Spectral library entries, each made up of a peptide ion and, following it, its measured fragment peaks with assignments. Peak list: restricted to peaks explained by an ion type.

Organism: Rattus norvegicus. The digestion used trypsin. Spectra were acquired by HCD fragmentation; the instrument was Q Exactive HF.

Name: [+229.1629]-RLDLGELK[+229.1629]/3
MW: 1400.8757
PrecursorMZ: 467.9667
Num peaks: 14
102.056 12 imm E
230.171 59 whole tag
307.695 100 b3++
376.276 88 y1
392.749 8 b5++
443.271 10 y6-H2O++
457.269 21 b6++
489.362 47 y2
597.356 29 b3-NH3
614.377 15 b3
618.402 10 y3
675.425 19 y4
767.463 11 b5-NH3
788.518 26 y5
How sure: firm

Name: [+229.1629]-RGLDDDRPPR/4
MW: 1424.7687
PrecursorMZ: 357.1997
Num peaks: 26
112.087 12 imm R-NH3
158.093 6 y1-NH3
175.119 38 y1
185.117 7 y3++
193.639 4 b1++
230.171 5 whole tag
254.655 4 y4-NH3++
263.167 41 y4++
272.136 6 int. DR
272.173 14 y2
312.171 4 y5-NH3++
320.680 100 y5++
336.206 33 b4++
351.215 4 y3-H2O
352.202 3 y3-NH3
353.191 8 b7+++
369.226 36 y3
378.194 8 y6++
385.542 3 b8+++
393.719 81 b5++
426.269 13 b2-NH3
435.708 10 y7++
451.234 14 b6++
520.764 7 y9++
539.354 4 b3-NH3
654.379 4 b4-NH3
How sure: firm

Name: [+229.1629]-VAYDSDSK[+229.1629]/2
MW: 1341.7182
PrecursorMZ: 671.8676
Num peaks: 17
230.170 100 whole tag
301.244 28 a1
329.239 46 b1
376.276 24 y1
400.276 27 b2
463.308 65 y2
563.340 12 b3
578.330 5 y3
662.864 14 parent-H2O++
663.352 6 parent-NH3++
663.849 6 parent-NH3++ isotope
665.369 48 y4
678.365 41 b4
780.401 14 y5
880.429 33 b6
943.464 17 y6
1014.493 43 y7
How sure: firm

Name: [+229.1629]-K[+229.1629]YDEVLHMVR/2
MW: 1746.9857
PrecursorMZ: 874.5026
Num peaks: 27
110.072 20 imm H
175.119 76 y1
230.170 64 whole tag
269.109 7 int. HM
274.187 12 y2
405.228 8 y3
525.260 8 y4-NH3
542.287 16 y4
559.436 7 a1
587.428 22 b1
603.862 13 b6++
655.374 8 y5
672.394 51 b7++
737.911 26 b8++
754.441 23 y6
787.440 31 b9++
865.515 100 b3
865.990 81 parent-NH3++
883.482 71 y7
994.563 14 b4
998.516 11 y8
1093.636 15 b5
1161.571 28 y9
1206.708 25 b6
1343.765 9 b7
1474.799 10 b8
1573.877 23 b9
How sure: firm

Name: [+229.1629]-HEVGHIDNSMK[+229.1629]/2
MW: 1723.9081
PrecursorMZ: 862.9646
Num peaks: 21
110.072 10 imm H
230.171 100 whole tag
367.230 57 b1
376.275 44 y1
496.273 91 b2
507.316 20 y2
594.347 15 y3
595.343 47 b3
652.362 37 b4
708.391 81 y4
789.421 32 b5
823.425 45 y5
853.954 27 parent-H2O++
854.461 37 parent-NH3++
902.508 20 b6
936.501 24 y6
1017.530 57 b7
1073.558 27 y7
1130.583 44 y8
1229.652 39 y9
1358.684 25 y10
How sure: firm

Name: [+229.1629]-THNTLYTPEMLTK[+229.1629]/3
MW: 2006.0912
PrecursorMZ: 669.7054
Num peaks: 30
110.072 19 imm H
136.076 35 imm Y
199.108 23 int. TP
227.103 51 int. PE
230.171 82 whole tag
291.663 19 b3++
333.182 46 b4-H2O++
342.188 94 b4++
358.143 20 int. PEM
376.276 100 y1
389.724 19 b5-H2O++
398.730 35 b5++
468.278 12 b2
474.276 18 y6++
477.325 90 y2
480.262 15 b6++
521.778 23 b7-H2O++
530.787 12 b7++
582.320 11 b3
590.409 53 y3
643.836 11 b9++
683.369 21 b4
721.450 47 y4
796.454 32 b5
850.494 21 y5
947.544 72 y6
959.519 26 b6
1042.554 19 b7-H2O
1043.540 9 b7-NH3
1060.569 15 b7
How sure: firm